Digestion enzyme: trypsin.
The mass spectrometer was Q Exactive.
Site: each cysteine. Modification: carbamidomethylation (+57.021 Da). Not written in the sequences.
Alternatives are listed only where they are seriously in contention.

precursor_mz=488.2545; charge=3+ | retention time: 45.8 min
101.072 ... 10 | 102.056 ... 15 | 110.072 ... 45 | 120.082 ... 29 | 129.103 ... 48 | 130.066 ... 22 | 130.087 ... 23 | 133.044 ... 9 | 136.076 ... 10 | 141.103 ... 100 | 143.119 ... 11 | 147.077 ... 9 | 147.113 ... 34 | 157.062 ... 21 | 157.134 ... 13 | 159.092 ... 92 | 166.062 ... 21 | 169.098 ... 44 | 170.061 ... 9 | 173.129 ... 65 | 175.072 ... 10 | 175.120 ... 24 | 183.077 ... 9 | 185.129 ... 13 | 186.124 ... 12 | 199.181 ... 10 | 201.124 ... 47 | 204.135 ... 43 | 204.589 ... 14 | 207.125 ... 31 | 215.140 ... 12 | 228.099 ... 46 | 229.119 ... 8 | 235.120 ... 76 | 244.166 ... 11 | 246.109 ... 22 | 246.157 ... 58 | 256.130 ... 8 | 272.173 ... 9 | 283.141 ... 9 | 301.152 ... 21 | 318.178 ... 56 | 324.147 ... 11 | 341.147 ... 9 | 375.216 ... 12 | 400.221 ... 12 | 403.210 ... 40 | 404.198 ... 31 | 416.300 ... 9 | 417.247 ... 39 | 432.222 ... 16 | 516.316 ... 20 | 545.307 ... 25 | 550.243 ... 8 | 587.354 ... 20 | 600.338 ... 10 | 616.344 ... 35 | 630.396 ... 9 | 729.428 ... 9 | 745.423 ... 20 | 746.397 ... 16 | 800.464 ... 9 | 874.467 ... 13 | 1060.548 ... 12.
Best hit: PAPHWEGTAVVNGK
Probability correct: 0.99
Other candidates: n/a
PTMs: none
Calculated mass: 1461.7365 Da
Precursor error: +3.6 ppm
Share of listed intensity explained: 55%
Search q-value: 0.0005
Neutral mass: 1461.742 Da
Annotation:
a2: 141.103
immonium W: 159.092
internal PH: 235.120
y3: 318.178
y1-H2O: 129.103
immonium H: 110.072
b2: 169.098
y2: 204.135
b4: 403.210
y4: 417.247
y1: 147.113
internal PH-CO: 207.125
y1-NH3: 130.087
y3-NH3: 301.152
y6: 587.354
y8: 745.423
y5: 516.316
y12 3+: 432.222
immonium E: 102.056
y9: 874.467
y4-NH3: 400.221
y10: 1060.548
y2-H2O: 186.124
a4: 375.216
internal HW: 324.147
internal PHWE: 550.243